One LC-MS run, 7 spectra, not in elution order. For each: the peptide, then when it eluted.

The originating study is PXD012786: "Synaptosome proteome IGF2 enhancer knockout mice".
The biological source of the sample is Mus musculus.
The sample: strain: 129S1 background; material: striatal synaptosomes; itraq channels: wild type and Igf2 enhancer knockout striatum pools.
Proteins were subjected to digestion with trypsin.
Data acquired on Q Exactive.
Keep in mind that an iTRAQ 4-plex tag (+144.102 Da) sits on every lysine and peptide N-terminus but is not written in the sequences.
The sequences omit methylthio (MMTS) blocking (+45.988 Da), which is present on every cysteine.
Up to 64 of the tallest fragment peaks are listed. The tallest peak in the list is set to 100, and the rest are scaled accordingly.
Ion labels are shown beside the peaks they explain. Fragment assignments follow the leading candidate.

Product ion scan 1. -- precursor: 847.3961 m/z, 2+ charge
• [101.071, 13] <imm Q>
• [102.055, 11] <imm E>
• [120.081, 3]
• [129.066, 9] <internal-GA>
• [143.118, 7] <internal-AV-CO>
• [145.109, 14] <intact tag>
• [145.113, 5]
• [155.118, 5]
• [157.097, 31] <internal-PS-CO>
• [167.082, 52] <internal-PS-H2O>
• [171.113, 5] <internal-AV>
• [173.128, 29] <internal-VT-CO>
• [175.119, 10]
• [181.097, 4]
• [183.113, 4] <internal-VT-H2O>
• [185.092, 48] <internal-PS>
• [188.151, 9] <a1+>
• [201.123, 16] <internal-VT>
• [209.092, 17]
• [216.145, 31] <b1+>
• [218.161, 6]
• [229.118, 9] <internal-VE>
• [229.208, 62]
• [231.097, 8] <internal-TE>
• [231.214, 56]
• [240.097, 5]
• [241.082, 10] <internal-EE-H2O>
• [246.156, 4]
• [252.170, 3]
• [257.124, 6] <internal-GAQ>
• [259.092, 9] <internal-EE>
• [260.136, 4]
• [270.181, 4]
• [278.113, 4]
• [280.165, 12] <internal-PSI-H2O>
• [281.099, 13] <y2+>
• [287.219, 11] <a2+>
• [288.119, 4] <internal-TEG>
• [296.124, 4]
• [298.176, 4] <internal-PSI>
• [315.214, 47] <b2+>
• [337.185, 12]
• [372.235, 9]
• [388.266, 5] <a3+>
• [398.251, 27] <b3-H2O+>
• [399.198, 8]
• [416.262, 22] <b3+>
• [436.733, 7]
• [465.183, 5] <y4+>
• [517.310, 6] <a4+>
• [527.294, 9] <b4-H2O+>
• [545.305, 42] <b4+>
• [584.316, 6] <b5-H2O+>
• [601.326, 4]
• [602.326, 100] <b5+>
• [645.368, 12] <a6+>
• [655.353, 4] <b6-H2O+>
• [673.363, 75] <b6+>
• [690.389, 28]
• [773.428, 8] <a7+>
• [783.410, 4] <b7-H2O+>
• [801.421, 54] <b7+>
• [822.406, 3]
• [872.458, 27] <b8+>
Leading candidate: AVTEGAQAVEEPSIC 0.99
Retention time: 62.5 min

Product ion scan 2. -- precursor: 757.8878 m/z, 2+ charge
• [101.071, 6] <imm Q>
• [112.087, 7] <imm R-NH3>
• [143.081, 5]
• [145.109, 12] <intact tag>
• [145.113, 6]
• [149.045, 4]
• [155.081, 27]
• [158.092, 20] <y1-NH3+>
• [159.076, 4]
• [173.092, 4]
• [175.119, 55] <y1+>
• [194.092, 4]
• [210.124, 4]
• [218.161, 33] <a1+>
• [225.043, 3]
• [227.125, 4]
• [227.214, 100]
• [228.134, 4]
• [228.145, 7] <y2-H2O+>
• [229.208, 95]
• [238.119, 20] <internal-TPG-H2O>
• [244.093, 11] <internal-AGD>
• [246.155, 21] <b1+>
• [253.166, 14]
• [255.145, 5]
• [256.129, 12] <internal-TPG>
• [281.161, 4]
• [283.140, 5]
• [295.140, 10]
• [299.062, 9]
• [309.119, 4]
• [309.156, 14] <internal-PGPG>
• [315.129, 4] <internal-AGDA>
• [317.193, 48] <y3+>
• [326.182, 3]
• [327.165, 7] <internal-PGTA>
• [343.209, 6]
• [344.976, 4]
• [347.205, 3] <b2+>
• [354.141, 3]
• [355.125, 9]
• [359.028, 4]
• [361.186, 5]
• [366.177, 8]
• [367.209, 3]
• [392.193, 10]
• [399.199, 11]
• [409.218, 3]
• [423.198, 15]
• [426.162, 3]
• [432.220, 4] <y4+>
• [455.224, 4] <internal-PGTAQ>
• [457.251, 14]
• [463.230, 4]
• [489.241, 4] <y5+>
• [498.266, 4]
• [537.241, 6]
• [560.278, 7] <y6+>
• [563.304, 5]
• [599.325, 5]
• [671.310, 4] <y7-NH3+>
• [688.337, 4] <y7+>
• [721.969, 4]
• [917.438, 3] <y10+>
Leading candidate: TTPGPGTAQAGDAAR 0.99
Retention time: 18.0 min

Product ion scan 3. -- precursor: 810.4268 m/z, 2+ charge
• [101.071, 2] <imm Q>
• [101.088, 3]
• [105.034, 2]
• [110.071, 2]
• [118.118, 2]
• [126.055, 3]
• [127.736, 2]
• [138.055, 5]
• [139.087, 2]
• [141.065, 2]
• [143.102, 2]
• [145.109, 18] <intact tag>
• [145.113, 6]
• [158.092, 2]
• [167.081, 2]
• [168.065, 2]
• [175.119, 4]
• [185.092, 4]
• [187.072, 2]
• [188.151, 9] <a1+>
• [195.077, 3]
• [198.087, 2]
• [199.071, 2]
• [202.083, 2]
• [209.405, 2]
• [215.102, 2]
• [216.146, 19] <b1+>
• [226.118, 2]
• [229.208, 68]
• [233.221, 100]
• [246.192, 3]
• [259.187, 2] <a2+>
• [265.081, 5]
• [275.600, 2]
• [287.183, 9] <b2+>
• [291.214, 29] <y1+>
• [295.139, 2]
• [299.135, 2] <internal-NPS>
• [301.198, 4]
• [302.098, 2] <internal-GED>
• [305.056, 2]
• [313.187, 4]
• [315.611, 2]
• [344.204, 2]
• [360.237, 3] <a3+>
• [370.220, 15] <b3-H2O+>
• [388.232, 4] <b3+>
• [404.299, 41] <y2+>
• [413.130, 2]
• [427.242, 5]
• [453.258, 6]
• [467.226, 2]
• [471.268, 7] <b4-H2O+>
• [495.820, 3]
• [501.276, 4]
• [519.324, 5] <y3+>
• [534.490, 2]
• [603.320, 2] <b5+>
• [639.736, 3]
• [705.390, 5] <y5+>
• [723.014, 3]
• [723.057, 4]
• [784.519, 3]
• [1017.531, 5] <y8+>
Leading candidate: AATTNPSQGEDLK 0.99
Retention time: 24.1 min

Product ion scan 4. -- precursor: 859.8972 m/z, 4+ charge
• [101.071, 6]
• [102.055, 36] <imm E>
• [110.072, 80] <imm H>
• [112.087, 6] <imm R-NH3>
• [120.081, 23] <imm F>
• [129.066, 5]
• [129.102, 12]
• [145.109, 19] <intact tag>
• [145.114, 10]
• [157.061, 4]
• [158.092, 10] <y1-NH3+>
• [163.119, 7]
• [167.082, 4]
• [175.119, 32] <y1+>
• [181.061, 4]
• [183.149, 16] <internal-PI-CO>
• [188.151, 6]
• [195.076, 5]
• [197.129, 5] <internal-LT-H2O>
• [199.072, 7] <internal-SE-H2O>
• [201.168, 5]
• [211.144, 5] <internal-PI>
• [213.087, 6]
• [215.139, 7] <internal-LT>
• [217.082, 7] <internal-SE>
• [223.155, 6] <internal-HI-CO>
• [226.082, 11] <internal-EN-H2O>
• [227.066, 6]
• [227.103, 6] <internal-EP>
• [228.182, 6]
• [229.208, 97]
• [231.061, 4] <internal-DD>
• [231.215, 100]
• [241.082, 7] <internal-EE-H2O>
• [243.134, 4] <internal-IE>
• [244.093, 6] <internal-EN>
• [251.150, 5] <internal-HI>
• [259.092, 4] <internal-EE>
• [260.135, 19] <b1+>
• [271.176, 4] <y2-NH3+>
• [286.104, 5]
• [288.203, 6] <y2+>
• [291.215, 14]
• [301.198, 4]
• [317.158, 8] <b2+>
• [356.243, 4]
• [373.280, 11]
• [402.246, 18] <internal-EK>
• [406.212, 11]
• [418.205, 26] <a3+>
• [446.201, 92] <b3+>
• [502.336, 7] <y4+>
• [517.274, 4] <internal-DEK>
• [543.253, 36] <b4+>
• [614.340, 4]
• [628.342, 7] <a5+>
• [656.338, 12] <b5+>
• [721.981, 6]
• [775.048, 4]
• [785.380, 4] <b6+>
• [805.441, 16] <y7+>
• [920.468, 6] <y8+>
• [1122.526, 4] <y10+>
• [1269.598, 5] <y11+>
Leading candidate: DGEPIENEEEDDEKHIFSDDSSELTIR 0.99
Retention time: 74.9 min

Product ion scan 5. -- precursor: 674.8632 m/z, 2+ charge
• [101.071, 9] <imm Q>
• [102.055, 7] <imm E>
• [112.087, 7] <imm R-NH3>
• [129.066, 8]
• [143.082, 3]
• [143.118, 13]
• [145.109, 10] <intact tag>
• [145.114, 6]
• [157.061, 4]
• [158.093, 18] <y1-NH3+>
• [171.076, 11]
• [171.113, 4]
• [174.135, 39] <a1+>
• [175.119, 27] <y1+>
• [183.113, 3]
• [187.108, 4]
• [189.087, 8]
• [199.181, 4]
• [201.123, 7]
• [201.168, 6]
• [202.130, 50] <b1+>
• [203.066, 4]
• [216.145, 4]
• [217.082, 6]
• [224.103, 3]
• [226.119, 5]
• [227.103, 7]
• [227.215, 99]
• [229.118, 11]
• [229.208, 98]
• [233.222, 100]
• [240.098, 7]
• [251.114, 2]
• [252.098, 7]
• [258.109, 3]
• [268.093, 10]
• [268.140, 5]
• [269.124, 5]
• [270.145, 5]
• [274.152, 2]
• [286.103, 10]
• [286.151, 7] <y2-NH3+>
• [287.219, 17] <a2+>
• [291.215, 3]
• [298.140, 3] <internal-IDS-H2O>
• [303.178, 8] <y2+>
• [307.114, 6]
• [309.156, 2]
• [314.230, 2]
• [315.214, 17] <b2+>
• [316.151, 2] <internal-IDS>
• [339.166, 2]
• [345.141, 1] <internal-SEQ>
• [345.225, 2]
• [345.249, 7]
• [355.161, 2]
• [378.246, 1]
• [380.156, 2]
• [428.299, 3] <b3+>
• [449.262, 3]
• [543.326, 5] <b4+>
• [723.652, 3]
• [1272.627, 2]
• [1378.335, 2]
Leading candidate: GIIDSTVSEQR 0.99
Retention time: 60.6 min

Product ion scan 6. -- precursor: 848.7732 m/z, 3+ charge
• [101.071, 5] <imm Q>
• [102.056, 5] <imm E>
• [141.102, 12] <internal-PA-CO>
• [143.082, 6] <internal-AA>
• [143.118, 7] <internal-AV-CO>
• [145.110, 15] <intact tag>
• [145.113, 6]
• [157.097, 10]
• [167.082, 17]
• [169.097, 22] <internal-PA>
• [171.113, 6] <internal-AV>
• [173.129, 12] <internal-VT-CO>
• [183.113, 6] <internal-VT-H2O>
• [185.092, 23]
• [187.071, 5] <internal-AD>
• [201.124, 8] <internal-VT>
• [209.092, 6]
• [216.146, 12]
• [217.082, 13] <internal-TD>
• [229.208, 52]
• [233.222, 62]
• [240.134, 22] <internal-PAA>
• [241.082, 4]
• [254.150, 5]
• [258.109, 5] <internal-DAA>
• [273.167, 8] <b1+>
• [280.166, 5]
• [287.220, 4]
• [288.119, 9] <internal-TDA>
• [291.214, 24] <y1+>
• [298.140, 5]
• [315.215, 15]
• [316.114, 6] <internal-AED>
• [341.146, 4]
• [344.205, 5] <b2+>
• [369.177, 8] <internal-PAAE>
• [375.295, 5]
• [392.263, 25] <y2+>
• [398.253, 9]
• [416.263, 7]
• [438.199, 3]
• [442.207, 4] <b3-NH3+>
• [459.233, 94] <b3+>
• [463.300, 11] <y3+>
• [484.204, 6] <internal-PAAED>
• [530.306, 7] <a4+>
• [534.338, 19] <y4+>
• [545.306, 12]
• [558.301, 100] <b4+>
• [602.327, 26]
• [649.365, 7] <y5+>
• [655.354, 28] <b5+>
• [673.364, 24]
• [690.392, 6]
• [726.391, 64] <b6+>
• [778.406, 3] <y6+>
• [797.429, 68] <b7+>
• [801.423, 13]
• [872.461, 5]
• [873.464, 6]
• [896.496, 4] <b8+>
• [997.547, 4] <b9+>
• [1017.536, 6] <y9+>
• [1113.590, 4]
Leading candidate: QADVPAAVTDAAATTPAAEDAATK 0.99
Likely co-fragmented peptide: AVTEGAQAVEEPSIC, 2+, precursor 847.40. Ions: b2+ 315.215, b3+ 416.263, b4+ 545.306, b5+ 602.327, b6+ 673.364, b7+ 801.423, b8+ 872.461
Retention time: 63.4 min

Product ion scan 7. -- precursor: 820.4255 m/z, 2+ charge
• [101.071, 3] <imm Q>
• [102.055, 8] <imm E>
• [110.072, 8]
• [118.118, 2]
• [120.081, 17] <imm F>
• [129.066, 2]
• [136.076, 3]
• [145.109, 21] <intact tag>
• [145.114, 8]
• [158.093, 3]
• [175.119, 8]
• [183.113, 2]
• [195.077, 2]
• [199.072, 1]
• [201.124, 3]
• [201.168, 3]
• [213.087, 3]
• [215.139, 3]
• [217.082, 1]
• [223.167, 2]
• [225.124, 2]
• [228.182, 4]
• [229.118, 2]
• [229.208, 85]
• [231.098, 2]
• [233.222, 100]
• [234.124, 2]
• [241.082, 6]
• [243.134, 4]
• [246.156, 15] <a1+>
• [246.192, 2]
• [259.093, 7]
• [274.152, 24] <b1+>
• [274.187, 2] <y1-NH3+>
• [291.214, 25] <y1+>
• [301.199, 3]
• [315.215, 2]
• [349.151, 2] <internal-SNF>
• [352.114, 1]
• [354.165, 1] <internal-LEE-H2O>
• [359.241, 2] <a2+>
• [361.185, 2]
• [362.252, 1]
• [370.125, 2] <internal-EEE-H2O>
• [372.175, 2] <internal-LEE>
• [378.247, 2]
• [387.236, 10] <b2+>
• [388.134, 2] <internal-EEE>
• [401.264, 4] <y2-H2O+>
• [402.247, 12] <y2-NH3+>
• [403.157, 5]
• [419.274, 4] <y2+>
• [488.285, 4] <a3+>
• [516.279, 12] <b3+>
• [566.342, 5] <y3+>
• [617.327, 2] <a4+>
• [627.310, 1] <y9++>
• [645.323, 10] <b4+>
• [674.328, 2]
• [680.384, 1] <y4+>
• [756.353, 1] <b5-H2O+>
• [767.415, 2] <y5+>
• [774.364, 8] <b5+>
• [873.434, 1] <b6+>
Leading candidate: ELEEEVSNFQK 0.99
Retention time: 70.4 min